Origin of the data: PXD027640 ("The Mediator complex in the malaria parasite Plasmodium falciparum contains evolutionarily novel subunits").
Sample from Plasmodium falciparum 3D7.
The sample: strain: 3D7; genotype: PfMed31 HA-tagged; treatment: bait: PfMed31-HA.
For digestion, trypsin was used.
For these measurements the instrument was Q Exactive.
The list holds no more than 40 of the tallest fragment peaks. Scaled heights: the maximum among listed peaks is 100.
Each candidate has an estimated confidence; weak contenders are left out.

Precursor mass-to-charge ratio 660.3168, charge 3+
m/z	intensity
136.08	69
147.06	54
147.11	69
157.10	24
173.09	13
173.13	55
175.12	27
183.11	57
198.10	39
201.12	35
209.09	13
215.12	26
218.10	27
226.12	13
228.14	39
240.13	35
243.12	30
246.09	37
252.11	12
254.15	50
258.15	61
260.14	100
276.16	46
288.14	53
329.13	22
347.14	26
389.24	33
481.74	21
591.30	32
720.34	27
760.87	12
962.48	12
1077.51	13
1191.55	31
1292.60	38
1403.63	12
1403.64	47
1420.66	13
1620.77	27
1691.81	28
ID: LC(pam)ATVQTNDNKESDIEK
Reliability: moderate
Neutral mass: 1977.929 Da
Explained peaks:
  147.11 y(1)
  173.09 internal AT
  173.13 internal TV-28
  183.11 internal TV-18
  201.12 internal TV
  218.10 internal C(pam)A-28
  228.14 internal VQ
  246.09 internal C(pam)A
  258.15 y(2)-18
  260.14 a(2)
  276.16 y(2)
  288.14 b(2)
  329.13 internal C(pam)AT-18
  347.14 internal C(pam)AT
  389.24 y(3)
  481.74 y(8)(2+)
  591.30 y(5)
  720.34 y(6)
  962.48 y(8)
  1077.51 y(9)
  1191.55 y(10)
  1292.60 y(11)
  1403.63 y(12)-17
  1420.66 y(12)
  1620.77 y(14)
  1691.81 y(15)